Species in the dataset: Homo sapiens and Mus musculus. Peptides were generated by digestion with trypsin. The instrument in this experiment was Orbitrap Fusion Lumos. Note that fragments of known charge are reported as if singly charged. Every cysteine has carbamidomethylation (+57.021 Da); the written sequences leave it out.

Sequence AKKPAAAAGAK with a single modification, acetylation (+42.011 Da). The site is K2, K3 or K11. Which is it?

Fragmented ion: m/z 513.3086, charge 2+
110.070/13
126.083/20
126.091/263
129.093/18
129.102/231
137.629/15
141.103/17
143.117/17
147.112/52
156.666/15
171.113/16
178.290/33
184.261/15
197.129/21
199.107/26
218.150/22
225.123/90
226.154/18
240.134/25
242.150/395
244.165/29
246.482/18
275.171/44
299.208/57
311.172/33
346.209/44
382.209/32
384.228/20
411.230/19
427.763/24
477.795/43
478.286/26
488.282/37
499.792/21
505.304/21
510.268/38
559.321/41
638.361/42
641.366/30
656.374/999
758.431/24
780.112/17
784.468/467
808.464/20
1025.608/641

The peptide is AK(ac)KPAAAAGAK; the site is K2. b2 at 242.150 and y9 at 784.468 will fit K2 but will not fit K3. b2 at 242.150, y8 at 656.374 and y9 at 784.468 can be matched with the modification on K2, but not with it on K11.

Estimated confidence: probable
Peak annotations: 656.374 y8, 1025.608 precursor, 784.468 y9, 242.150 b2, 126.091 K(ac)-17 immonium, 129.102 y1-18, 225.123 b2-17, 299.208 int(K(ac)K), 147.112 y1, 275.171 y3, 346.209 y4, 477.795 y10(2+), 559.321 y7, 488.282 y6, 311.172 int(PAAA), 382.209 int(PAAAA), 240.134 int(PAA), 218.150 y2, 808.464 b9, 384.228 y9-17(2+), 226.154 int(KP), 143.117 K(ac) immonium